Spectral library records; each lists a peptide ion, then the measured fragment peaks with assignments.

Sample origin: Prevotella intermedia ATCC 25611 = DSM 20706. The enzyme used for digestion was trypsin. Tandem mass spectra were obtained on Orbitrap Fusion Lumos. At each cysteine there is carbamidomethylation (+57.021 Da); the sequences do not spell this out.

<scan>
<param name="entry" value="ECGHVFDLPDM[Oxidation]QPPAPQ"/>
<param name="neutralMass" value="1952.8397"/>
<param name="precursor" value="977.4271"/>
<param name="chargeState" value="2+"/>
<productMz>244.129 509.272 958.407 266.150 845.324 583.229 940.396 1445.578 147.076 827.313 488.181 484.160 1381.581 930.413 1317.523 730.297 753.322 1170.484 555.234 227.102 466.150 195.113 1427.567 1148.575 412.219 565.219 1710.716 238.155 1147.569 1152.479 360.122 377.148 601.263 212.139 996.444 1335.565 315.167 1647.727 1334.549 912.400</productMz>
<height>1.000 0.711 0.360 0.212 0.185 0.145 0.137 0.135 0.132 0.132 0.103 0.085 0.082 0.077 0.065 0.065 0.062 0.062 0.059 0.057 0.055 0.055 0.055 0.053 0.049 0.048 0.044 0.041 0.040 0.037 0.034 0.032 0.032 0.031 0.030 0.030 0.027 0.027 0.026 0.026</height>
<ann>"y(2)" "y(5)" "b(8)" "int PPA" "b(7)" "b(5)" "b(8)-H2O" "b(12)" "y(1)" "b(7)-H2O" "int PDM[Oxidation]Q" "b(4)" "b(12)-CH4SO" "a(8)" "b(11)" "b(6)" "" "b(10)" "a(5)" "y(2)-NH3" "b(4)-H2O" "int PP" "b(12)-H2O" "" "y(4)" "b(5)-H2O" "b(15)" "" "" "b(10)-H2O" "int PDM[Oxidation]" "" "" "" "y(9)" "" "y(3)" "" "" ""</ann>
</scan>
ID confidence: confident, 99%